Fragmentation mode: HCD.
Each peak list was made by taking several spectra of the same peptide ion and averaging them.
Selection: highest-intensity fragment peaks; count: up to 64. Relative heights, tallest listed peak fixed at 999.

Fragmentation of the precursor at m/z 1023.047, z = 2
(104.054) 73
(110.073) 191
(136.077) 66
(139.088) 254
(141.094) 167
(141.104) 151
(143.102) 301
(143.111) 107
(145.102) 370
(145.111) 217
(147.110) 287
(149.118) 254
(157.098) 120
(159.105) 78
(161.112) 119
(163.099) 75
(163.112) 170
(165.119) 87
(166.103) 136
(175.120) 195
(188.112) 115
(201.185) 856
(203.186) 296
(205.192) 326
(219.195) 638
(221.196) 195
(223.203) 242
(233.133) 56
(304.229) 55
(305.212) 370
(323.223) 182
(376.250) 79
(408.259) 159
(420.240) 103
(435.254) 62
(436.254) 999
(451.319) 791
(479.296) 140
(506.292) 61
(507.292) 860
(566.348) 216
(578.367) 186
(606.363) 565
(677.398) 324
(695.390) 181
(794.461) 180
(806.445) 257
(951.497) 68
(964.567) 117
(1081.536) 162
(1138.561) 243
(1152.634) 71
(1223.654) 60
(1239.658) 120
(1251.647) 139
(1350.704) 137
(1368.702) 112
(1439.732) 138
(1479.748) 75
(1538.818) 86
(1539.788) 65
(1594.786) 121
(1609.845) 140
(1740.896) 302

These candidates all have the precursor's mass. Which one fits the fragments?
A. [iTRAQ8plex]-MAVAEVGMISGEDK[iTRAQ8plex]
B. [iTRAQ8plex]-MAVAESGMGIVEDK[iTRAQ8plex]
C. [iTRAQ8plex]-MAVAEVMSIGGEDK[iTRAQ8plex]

B, [iTRAQ8plex]-MAVAESGMGIVEDK[iTRAQ8plex].

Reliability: 0.99
Annotation:
| m/z | ion |
|---|---|
| 104.054 | M immonium |
| 305.212 | intact tag |
| 408.259 | a1 |
| 436.254 | b1 |
| 451.319 | y1 |
| 479.296 | a2 |
| 507.292 | b2 |
| 566.348 | y2 |
| 578.367 | a3 |
| 606.363 | b3 |
| 677.398 | b4 |
| 695.390 | y3 |
| 794.461 | y4 |
| 806.445 | b5 |
| 964.567 | y6 |
| 1081.536 | b8 |
| 1138.561 | b9 |
| 1152.634 | y8 |
| 1223.654 | a10 |
| 1239.658 | y9 |
| 1251.647 | b10 |
| 1350.704 | b11 |
| 1368.702 | y10 |
| 1439.732 | y11 |
| 1479.748 | b12 |
| 1538.818 | y12 |
| 1594.786 | b13 |
| 1609.845 | y13 |